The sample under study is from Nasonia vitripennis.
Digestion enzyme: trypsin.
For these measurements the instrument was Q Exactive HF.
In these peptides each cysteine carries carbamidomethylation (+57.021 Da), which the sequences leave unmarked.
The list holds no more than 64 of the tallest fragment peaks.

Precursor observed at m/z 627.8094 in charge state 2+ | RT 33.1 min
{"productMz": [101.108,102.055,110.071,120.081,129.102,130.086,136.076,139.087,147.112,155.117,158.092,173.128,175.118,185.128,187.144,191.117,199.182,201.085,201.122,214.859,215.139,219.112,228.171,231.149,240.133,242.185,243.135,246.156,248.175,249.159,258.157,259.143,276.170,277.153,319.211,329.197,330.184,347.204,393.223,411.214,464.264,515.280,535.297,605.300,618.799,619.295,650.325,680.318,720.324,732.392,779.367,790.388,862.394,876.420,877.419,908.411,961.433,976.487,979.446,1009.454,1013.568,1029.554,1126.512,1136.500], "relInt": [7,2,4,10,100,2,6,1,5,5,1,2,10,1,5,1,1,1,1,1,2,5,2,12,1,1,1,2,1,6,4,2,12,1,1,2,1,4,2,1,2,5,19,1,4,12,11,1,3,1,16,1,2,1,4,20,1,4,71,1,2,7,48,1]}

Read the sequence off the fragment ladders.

Precursor (2+) at m/z 627.8094: neutral mass 1253.604 Da.

y series read C-terminus first; origin at water plus a proton (19.018):
y1 175.118: +156.100 = R
y2 246.156: +71.038 = A
y3 393.223: +147.067 = F
y4 464.264: +71.041 = A
y5 535.297: +71.033 = A
y6 650.325: +115.028 = D
y7 779.367: +129.042 = E
y8 908.411: +129.044 = E
y9 979.446: +71.035 = A
y10 1126.512: +147.066 = F
MH+ exceeds the last y ion by 128.10, corresponding to K

b-ion series, N-terminus onward, starting at 1.007 (a proton):
b2 276.170: +275.163 = a gap, perhaps F + K
b3 347.204: +71.034 = A
b5 605.300: +258.096 = tentatively E + E
b6 720.324: +115.024 = D
b8 862.394: +142.070 = tentatively A + A
b9 1009.454: +147.060 = F
Gap from the last b ion to MH+ - H2O: 227.15 = a gap, perhaps A + R, or K + V, or L/I + N, or Q + V

The assignment is KFAEEDAAFAR, and calculation gives its mass as 1253.604 Da.

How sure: almost certain
Peak annotations: y(9) (979.446), y(10) (1126.512), y(8) (908.411), y(5) (535.297), y(7) (779.367), precursor-NH3²⁺ (619.295), b(2) (276.170), y(6) (650.325), y(1) (175.118), immonium F (120.081), a(1) (101.108), FA internal (219.112), precursor-H2O²⁺ (618.799), b(2)-H2O (258.157), b(3) (347.204), b(6) (720.324), b(2)-NH3 (259.143), b(3)-H2O (329.197), y(4) (464.264), y(3) (393.223), immonium E (102.055), b(8) (862.394), y(2) (246.156), FA-CO internal (191.117), b(5) (605.300), y(9)-H2O (961.433), b(9) (1009.454), AE internal (201.085), a(3) (319.211), a(2) (248.175), y(1)-NH3 (158.092), b(3)-NH3 (330.184)